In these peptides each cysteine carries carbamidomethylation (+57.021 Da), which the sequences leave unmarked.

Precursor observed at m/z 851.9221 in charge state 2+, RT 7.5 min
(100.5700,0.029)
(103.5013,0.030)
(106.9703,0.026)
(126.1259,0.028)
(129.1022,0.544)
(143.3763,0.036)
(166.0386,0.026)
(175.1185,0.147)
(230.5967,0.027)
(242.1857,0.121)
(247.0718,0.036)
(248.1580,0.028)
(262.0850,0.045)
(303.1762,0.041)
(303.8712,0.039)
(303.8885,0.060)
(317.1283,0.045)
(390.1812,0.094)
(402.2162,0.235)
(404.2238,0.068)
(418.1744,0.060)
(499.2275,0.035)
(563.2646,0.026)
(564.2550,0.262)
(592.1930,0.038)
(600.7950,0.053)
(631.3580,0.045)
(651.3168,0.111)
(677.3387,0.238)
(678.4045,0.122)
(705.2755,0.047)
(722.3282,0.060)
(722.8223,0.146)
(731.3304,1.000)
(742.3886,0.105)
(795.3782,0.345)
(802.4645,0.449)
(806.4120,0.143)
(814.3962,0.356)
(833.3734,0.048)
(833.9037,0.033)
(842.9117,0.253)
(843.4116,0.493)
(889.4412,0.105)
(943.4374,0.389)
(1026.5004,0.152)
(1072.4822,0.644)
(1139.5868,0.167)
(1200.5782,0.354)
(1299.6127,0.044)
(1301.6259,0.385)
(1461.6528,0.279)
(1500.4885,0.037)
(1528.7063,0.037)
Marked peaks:
175.1185: y1 +R
303.1762: y2 +Q
404.2238: y3 +T
564.2550: y4 +C
677.3387: y5 +L
814.3962: y6 +H
943.4374: y7 +E
1072.4822: y8 +E
1200.5782: y9 +K
600.7950: y9^2
1301.6259: y10 +T
651.3168: y10^2
1461.6528: y11 +C
731.3304: y11^2
795.3782: y12^2 +K
242.1857: b2 +LK
402.2162: b3 +C
631.3580: b5 +TK
889.4412: b7 +EE
1026.5004: b8 +H
1139.5868: b9 +L
1299.6127: b10 +C
722.3282: y11-H2O^2
722.8223: y11-NH3^2
742.3886: b6-H2O
842.9117: prec-H2O^2
843.4116: prec-NH3^2
262.0850: int(CT)
390.1812: int(KCT)
Top candidate: LKCTKEEHLCTQR
P(correct): 99%
Modified residues: only the fixed ones
Elemental formula: C69H119N23O23S2
Monoisotopic mass: 1701.8291 Da
Error: +0.3 ppm
Intensity explained: 77%
Cleavages seen: 12 of 12
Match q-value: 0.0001
Taxon: Homo sapiens
Observed mass: 1701.830 Da
Order not fixed by the main ion series: none

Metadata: Sample origin: Homo sapiens. Sample details: material: right atrium biopsy; clinical group: mitral valve regurgitation; fraction: 8. Cleavage enzyme: trypsin. Tandem mass spectra were obtained on Q Exactive by means of HCD fragmentation.